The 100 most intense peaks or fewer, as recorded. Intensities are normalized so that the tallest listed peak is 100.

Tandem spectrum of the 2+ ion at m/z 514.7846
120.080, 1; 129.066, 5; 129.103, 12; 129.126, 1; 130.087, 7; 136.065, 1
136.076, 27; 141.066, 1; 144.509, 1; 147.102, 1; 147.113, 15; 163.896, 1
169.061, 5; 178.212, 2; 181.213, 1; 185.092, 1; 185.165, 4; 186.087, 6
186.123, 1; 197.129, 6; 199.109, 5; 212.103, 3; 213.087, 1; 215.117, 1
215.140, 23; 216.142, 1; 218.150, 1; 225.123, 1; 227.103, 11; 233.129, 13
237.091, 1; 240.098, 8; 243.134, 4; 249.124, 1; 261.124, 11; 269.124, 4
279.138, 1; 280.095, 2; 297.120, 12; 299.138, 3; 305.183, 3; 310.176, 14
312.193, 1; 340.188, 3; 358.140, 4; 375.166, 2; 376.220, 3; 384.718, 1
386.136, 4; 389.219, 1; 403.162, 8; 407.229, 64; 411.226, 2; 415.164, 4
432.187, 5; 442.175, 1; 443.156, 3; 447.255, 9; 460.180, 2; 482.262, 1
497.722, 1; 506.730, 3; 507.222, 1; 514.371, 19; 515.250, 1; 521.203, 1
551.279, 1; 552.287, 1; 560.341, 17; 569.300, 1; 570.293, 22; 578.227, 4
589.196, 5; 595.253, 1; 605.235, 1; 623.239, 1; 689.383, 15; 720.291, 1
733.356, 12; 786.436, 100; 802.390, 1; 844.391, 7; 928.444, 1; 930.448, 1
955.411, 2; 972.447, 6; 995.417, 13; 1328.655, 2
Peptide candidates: {"ELPEIAASAK": "very strong"}
PTMs: none
Elemental formula: C45H77N11O16
Explained intensity: 38%
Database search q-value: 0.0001
Organism: Trichoplusia ni
Precursor neutral mass: 1027.555 Da
Peak identities: {"129.103": "y1-H2O", "130.087": "y1-NH3", "147.113": "y1", "215.140": "a2", "216.142": "a2 isotope", "218.150": "y2", "225.123": "b2-H2O", "243.134": "b2", "305.183": "y3", "312.193": "a3", "340.188": "b3", "376.220": "y4", "384.718": "y8-H2O^2+", "411.226": "internal PEIA", "447.255": "y5", "482.262": "internal PEIAA", "560.341": "y6", "689.383": "y7", "786.436": "y8"}

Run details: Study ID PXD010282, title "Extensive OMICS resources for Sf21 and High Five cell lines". The study's record names Spodoptera frugiperda and Trichoplusia ni. Conditions of this sample: strain: High Five; material: cells; extract: tryptic peptides, high pH reversed-phase prefractionated; method: MaxQuant Andromeda peak list, HCD FTMS. Protease: trypsin. These are deconvoluted peaks, so an ion of higher charge, the precursor included, can appear at its 1+ m/z.